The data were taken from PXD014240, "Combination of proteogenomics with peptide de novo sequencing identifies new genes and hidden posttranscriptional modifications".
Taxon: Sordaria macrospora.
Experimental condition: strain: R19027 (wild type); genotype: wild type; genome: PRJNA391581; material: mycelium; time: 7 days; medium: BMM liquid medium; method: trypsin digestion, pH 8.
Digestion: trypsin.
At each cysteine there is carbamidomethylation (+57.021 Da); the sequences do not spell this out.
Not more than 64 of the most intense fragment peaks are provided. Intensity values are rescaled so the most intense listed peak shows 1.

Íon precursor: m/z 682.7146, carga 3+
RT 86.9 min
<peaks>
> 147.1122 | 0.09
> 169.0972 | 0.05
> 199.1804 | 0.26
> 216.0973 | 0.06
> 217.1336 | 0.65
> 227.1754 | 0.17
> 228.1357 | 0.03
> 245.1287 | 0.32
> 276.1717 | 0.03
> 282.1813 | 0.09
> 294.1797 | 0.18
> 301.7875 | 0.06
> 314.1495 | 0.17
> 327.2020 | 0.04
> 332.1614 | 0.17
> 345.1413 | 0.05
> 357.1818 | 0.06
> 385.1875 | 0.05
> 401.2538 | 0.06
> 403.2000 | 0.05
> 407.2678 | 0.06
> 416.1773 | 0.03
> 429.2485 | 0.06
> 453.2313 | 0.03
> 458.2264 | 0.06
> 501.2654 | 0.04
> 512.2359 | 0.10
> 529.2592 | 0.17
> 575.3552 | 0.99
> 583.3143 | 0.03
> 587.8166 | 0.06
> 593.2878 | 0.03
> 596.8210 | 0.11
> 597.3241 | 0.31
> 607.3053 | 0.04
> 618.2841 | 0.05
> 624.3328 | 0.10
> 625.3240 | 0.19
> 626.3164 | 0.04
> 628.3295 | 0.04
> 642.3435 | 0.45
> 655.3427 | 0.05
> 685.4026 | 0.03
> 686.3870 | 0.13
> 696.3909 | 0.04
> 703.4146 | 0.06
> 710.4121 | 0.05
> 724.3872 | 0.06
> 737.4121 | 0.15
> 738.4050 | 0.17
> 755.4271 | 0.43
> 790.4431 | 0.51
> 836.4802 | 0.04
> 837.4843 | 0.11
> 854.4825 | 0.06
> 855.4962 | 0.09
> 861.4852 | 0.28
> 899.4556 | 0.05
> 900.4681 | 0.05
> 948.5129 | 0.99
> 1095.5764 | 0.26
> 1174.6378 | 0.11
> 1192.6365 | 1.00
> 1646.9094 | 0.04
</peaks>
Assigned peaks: 147.1122 y1+ | 169.0972 internal PA | 199.1804 a2+ | 216.0973 internal SQ | 217.1336 internal PF-CO | 227.1754 b2+ | 228.1357 internal NL | 245.1287 internal PF | 276.1717 y2-H2O+ | 282.1813 internal PAL | 294.1797 y2+ | 314.1495 internal PFS-H2O | 327.2020 internal NLV | 332.1614 internal PFS | 345.1413 internal TEN | 403.2000 internal PFSA | 407.2678 y3+ | 416.1773 internal ATEN | 429.2485 internal PALF | 458.2264 internal TENL | 575.3552 y5+ | 587.8166 y11-H2O++ | 596.8210 y11++ | 618.2841 internal PFSASQ | 624.3328 b6-H2O+ | 625.3240 b6-NH3+ | 642.3435 b6+ | 686.3870 y6-NH3+ | 703.4146 y6+ | 737.4121 b7-H2O+ | 738.4050 b7-NH3+ | 755.4271 b7+ | 790.4431 y7+ | 836.4802 b8-H2O+ | 861.4852 y8+ | 948.5129 y9+ | 1095.5764 y10+ | 1174.6378 y11-H2O+ | 1192.6365 y11+
Sequence: LLATENLVPFSASQPALFK, very strong, 99%
Molecular formula: C96H152N22O27
Calculated monoisotopic mass: 2045.1197 Da
Explained intensity: 84%
Bond coverage: 13 of 18
Measured neutral mass: 2045.122 Da
Residues whose order the peaks leave open: A3-N6, P15-A16